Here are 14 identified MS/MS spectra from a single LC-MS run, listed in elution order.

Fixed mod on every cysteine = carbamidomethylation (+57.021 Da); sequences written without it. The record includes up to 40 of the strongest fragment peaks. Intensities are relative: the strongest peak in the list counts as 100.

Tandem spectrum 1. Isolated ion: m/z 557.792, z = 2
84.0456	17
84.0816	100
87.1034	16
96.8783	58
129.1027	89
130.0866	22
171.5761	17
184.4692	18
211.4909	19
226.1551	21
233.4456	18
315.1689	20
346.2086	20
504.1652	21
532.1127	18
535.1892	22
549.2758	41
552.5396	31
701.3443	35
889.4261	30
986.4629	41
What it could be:
* KPSTPEEAQK | 0.90
Peaks accounted for: y_3 346.2086 | y_6 701.3443 | y_8 889.4261 | b_2 226.1551 | y_1-H2O 129.1027 | y_1-NH3 130.0866 | p-NH3++ 549.2758 | E-H2O immonium 84.0456 | K-NH3 immonium 84.0816

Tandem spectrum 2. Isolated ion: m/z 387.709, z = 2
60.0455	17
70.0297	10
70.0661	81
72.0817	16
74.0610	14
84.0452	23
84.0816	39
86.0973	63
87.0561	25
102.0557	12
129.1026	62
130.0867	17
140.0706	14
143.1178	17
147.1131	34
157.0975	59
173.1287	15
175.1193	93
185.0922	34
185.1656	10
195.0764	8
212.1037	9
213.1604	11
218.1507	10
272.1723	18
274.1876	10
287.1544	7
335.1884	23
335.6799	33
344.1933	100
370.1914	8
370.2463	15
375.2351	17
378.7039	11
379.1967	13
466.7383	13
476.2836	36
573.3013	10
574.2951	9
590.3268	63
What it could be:
* SPNTTVR | 0.99
Peaks accounted for: y_1 175.1193 | y_2 274.1876 | y_3 375.2351 | y_4 476.2836 | y_5 590.3268 | y_6++ 344.1933 | b_2 185.0922 | y_5-NH3 573.3013 | y_5-NH3++ 287.1544 | y_6-H2O++ 335.1884 | y_6-NH3++ 335.6799 | a_1 60.0455 | a_2 157.0975 | p-H2O++ 378.7039 | p-NH3++ 379.1967 | PN internal 212.1037 | P immonium 70.0661 | V immonium 72.0817 | T immonium 74.0610 | N immonium 87.0561

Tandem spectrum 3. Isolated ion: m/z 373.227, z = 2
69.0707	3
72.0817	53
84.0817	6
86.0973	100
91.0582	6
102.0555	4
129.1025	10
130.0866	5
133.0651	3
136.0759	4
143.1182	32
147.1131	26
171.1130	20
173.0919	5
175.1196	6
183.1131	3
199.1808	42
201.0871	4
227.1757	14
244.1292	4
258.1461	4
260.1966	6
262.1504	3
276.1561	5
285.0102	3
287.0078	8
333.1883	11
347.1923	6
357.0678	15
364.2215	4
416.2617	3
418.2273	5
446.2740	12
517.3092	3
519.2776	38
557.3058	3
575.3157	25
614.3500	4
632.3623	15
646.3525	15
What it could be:
* ILTAAEK | 0.99
Peaks accounted for: y_1 147.1131 | y_2 276.1561 | y_3 347.1923 | y_4 418.2273 | y_5 519.2776 | y_6 632.3623 | b_2 227.1757 | y_1-H2O 129.1025 | y_1-NH3 130.0866 | y_2-H2O 258.1461 | y_6-H2O 614.3500 | a_2 199.1808 | p-H2O++ 364.2215 | TA internal 173.0919 | AE internal 201.0871 | TAA internal 244.1292 | K-NH3 immonium 84.0817 | L/I immonium 86.0973 | E immonium 102.0555
Probable co-eluting peptide: VAELASR [z=2] - b_2 171.1130 | y_1 175.1196 | y_2 262.1504 | y_3 333.1883 | y_4 446.2740 | y_5 575.3157 | y_6 646.3525

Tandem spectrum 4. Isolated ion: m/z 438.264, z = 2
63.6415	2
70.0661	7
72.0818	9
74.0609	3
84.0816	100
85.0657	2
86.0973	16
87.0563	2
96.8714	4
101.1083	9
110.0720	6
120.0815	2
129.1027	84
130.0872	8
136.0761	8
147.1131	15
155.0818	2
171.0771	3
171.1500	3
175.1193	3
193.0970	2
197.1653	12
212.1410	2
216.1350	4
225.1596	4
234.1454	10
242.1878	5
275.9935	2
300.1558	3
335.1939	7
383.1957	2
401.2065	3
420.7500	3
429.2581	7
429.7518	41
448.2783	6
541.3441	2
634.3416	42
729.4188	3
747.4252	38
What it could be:
* KLGELTSK | 0.99
Peaks accounted for: y_1 147.1131 | y_2 234.1454 | y_3 335.1939 | y_4 448.2783 | y_6 634.3416 | y_7 747.4252 | b_2 242.1878 | b_5 541.3441 | b_7 729.4188 | y_1-H2O 129.1027 | y_1-NH3 130.0872 | y_2-H2O 216.1350 | b_2-NH3 225.1596 | a_1 101.1083 | p-H2O++ 429.2581 | p-NH3++ 429.7518 | LGE internal 300.1558 | GELT internal 401.2065 | T immonium 74.0609 | K-NH3 immonium 84.0816 | L/I immonium 86.0973

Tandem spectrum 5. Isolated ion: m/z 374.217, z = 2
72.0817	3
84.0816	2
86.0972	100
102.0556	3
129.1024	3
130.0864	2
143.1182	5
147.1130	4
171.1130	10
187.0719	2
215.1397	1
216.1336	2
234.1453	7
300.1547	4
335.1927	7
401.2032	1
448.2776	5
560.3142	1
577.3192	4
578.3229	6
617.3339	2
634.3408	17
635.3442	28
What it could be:
* LGELTSK | 0.99
Peaks accounted for: y_1 147.1130 | y_2 234.1453 | y_3 335.1927 | y_4 448.2776 | y_5 577.3192 | y_6 634.3408 | b_2 171.1130 | b_3 300.1547 | y_1-H2O 129.1024 | y_1-NH3 130.0864 | y_2-H2O 216.1336 | a_2 143.1182 | GE internal 187.0719 | LT internal 215.1397 | GELT internal 401.2032 | K-NH3 immonium 84.0816 | L/I immonium 86.0972 | E immonium 102.0556

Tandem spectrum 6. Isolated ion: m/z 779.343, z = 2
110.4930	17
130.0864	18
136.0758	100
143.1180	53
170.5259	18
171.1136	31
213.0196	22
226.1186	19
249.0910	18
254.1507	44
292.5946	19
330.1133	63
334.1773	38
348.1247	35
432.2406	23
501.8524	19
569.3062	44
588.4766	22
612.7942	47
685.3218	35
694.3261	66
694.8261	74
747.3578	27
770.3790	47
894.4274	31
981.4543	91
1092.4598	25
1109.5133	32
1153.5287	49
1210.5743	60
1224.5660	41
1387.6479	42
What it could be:
* EAM[+15.9949]TQSFEENVEK | 0.90
Peaks accounted for: y_6 747.3578 | y_7 894.4274 | y_8 981.4543 | y_9 1109.5133 | y_10 1210.5743 | b_3 348.1247 | y_1-NH3 130.0864 | b_3-H2O 330.1133

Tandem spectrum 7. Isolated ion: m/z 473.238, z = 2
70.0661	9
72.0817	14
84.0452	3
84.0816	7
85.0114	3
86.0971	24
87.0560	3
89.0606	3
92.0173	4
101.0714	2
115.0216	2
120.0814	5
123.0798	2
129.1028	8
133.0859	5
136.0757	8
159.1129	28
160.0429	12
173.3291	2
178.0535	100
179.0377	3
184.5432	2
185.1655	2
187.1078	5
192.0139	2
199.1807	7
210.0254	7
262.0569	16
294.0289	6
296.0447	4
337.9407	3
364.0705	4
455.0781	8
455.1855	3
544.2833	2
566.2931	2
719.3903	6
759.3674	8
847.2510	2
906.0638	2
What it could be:
* SVNTYSFK | 0.85
* other | 0.15
Peaks accounted for: y_4 544.2833 | y_6 759.3674 | b_2 187.1078 | y_1-H2O 129.1028 | a_2 159.1129 | V immonium 72.0817 | K-NH3 immonium 84.0816 | N immonium 87.0560 | F immonium 120.0814 | Y immonium 136.0757

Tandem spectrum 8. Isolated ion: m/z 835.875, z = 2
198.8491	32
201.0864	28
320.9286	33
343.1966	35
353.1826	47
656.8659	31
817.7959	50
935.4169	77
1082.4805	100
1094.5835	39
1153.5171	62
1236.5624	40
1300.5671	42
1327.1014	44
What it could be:
* EAAVM[+15.9949]AFGSIM[+15.9949]DGPDK | 0.90
Peaks accounted for: y_9 935.4169 | y_10 1082.4805 | y_11 1153.5171 | b_2 201.0864 | y_12-CH4SO 1236.5624 | b_4-H2O 353.1826

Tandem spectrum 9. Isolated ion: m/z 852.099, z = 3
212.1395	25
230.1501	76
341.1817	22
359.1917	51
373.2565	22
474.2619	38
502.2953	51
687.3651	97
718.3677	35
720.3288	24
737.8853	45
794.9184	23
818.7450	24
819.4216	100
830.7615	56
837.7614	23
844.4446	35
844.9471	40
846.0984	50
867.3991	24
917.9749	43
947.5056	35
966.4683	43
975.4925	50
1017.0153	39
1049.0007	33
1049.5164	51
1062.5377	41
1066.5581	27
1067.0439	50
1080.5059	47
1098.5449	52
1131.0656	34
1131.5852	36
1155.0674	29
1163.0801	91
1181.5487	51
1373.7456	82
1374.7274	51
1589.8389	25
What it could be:
* TKEVM[+15.9949]DFVNTPLTDKTTDEVVR | 0.99
Peaks accounted for: y_3 373.2565 | y_4 502.2953 | y_6 718.3677 | y_7 819.4216 | y_8 947.5056 | y_8++ 474.2619 | y_9 1062.5377 | y_12 1373.7456 | y_12++ 687.3651 | y_13++ 737.8853 | y_14++ 794.9184 | y_15++ 844.4446 | y_16++ 917.9749 | y_17++ 975.4925 | y_18++ 1049.0007 | y_19++ 1098.5449 | y_20++ 1163.0801 | b_2 230.1501 | b_3 359.1917 | b_6 720.3288 | b_7 867.3991 | b_8 966.4683 | b_9 1080.5059 | b_10 1181.5487 | y_18-CH4SO++ 1017.0153 | y_20-CH4SO++ 1131.0656 | b_2-H2O 212.1395 | b_3-H2O 341.1817 | p-CH4SO+++ 830.7615 | p-H2O+++ 846.0984 | y_15++ M+1 844.9471

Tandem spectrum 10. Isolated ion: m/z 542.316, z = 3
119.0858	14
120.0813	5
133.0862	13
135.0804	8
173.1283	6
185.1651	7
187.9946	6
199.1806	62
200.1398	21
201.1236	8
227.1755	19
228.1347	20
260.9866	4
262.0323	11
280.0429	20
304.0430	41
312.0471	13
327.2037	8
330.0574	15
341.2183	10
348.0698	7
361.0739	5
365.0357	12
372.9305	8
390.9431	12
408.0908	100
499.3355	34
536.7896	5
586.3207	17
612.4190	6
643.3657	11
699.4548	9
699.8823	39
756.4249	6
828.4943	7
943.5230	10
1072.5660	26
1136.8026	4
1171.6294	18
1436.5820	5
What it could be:
* LINLVEDESLPVRK | 0.99
Peaks accounted for: y_4 499.3355 | y_5 612.4190 | y_6 699.4548 | y_7 828.4943 | y_8 943.5230 | y_9 1072.5660 | y_9++ 536.7896 | y_10 1171.6294 | y_10++ 586.3207 | y_12++ 699.8823 | y_13++ 756.4249 | b_2 227.1755 | b_3 341.2183 | a_2 199.1806 | SL-CO internal 173.1283 | IN-CO internal 200.1398 | SL internal 201.1236 | IN internal 228.1347 | NLV internal 327.2037

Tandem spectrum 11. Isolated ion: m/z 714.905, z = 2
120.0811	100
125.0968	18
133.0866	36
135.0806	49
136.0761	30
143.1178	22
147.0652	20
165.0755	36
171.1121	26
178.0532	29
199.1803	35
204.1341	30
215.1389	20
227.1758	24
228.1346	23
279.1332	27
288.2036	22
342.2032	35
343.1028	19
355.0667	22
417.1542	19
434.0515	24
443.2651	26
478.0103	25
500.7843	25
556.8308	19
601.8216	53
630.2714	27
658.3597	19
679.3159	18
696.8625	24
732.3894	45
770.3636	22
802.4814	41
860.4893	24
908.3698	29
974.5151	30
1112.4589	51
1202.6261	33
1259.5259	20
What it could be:
* LLDLNKSDLEIR | 0.99
Peaks accounted for: y_2 288.2036 | y_6 732.3894 | y_7 860.4893 | y_8 974.5151 | y_10 1202.6261 | y_10++ 601.8216 | y_11++ 658.3597 | b_2 227.1758 | b_3 342.2032 | a_2 199.1803 | LNKS internal 443.2651

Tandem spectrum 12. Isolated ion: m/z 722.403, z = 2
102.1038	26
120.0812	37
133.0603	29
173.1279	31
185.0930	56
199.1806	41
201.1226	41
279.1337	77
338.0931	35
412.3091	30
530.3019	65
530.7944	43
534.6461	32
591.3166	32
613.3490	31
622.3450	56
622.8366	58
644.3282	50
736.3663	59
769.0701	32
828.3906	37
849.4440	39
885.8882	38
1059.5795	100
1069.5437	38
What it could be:
* LSPSPILLTSAGCK | 0.90
Peaks accounted for: y_7 736.3663 | y_8 849.4440 | y_10 1059.5795 | y_10++ 530.3019 | y_12++ 622.3450 | b_2 201.1226 | a_2 173.1279

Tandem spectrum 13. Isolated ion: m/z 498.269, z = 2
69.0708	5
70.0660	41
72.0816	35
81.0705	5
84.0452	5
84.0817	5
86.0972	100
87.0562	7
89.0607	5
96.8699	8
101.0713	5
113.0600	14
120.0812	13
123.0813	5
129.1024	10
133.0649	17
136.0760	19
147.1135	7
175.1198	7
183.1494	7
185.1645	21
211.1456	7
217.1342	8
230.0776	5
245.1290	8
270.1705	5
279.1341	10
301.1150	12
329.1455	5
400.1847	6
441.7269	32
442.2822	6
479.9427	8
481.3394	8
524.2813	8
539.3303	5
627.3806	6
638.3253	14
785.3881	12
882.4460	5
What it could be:
* LPFNFTTR | 0.99
Peaks accounted for: y_1 175.1198 | y_4 524.2813 | y_5 638.3253 | y_6 785.3881 | y_7 882.4460 | y_7++ 441.7269 | b_2 211.1456 | a_2 183.1494 | PF-CO internal 217.1342 | PF internal 245.1290 | P immonium 70.0660 | L/I immonium 86.0972 | N immonium 87.0562 | F immonium 120.0812

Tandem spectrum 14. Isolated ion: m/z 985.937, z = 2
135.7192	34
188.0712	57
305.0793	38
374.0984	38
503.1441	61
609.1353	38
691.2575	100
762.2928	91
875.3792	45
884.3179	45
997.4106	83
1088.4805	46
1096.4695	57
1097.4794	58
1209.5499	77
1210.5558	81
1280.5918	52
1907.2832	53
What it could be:
* [+42.0106]-M[+15.9949]DSEVAALVIDNGSGM[+15.9949]CK | 0.90
Peaks accounted for: y_8 884.3179 | y_9 997.4106 | y_10 1096.4695 | y_11 1209.5499 | y_12 1280.5918 | b_2 305.0793 | b_6 691.2575 | b_7 762.2928 | b_8 875.3792 | b_3-H2O 374.0984 | b_4-H2O 503.1441 | y_10 M+1 1097.4794 | y_11 M+1 1210.5558

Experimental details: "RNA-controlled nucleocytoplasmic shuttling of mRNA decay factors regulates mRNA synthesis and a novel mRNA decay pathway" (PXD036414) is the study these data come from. The sample derives from Saccharomyces cerevisiae. FLAG-tagged Xrn1 interactome affinity purified from yeast, separated by SDS-PAGE, in-gel trypsin digestion, LC-MS/MS on Q Exactive. The sample was digested using trypsin. Fragmentation was carried out by HCD, with Q Exactive as the instrument.